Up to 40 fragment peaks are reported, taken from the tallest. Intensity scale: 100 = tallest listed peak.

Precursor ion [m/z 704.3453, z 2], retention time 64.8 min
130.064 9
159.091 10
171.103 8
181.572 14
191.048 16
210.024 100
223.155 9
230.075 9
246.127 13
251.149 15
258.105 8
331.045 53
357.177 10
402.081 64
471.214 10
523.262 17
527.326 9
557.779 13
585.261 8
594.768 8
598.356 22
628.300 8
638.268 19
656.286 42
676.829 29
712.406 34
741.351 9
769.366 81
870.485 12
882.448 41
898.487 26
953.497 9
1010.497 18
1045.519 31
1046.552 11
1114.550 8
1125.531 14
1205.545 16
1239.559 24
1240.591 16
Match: RGISLANWM[Oxidation]C[Carbamidomethyl]LA
Probability: 0.99
Modifications: oxidation on M9 and carbamidomethylation on C10
Monoisotopic mass: 1406.6799 Da
Mass error: -2.7 ppm
Intensity explained: 21%
Source protein: Lysozyme C (LYZ, P61626)
Position in protein: 39-50
Protein's organism: Homo sapiens
Fragment matches: 527.33 -> b5; 598.36 -> b6; 712.41 -> b7; 898.49 -> b8; 1045.52 -> b9; 523.26 -> b9 2+; 1205.55 -> b10; 594.77 -> b10-NH3 2+; 870.49 -> a8; 159.09 -> imm(W)

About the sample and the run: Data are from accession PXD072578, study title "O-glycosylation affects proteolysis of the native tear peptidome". Derived from Homo sapiens. Endogenous (native) tear fluid peptides were profiled to characterise circulating O-glycopeptides and how O-glycan proximity affects proteolytic cleavage. Tear fluid from two individual donors and one pooled sample was analysed label-free without enzymatic digestion. The peptides were analyzed without enzymatic digestion. The instrument in this experiment was Orbitrap Eclipse; ions were fragmented by HCD.